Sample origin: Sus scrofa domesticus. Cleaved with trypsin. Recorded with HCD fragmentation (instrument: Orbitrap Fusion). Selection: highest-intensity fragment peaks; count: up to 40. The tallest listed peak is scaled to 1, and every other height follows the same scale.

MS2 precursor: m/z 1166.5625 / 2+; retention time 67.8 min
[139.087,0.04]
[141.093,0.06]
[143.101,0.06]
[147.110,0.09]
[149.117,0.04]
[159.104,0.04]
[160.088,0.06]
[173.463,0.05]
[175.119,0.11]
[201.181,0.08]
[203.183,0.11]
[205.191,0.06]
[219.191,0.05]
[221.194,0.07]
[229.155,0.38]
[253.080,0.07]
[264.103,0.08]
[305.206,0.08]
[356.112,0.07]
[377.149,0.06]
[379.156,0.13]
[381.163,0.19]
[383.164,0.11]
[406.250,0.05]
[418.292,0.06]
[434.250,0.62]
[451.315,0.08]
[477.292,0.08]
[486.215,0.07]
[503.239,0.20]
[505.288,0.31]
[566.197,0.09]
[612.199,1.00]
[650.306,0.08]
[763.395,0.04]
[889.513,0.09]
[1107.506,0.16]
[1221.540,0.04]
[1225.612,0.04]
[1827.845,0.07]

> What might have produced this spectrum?
[iTRAQ8plex]-EAPFTNFNPSC[Carbamidomethyl]LFPAC[Carbamidomethyl]R [99%]

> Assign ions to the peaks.
y1 +R at 175.119, y4 +PAC[Carbamidomethyl] at 503.239, y5 +F at 650.306, y6 +L at 763.395, y9 +PSC[Carbamidomethyl] at 1107.506, y10 +N at 1221.540, y15 at 1827.845, b1 +[iTRAQ8plex]-E at 434.250, b2 +A at 505.288, b8 at 1225.612, y4-17 at 486.215, a2 at 477.292

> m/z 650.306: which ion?
m/z: 650.306 | Ion: y5 | Description: the last 5 residues (FPACR), charge 1+

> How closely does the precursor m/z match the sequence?
Calculated m/z: 1166.5614; error: +0.9 ppm.

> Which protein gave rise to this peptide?
Carbonic anhydrase 3 (CA3, Q5S1S4), residues 172 to 188 (other genes whose proteins hold it: 9).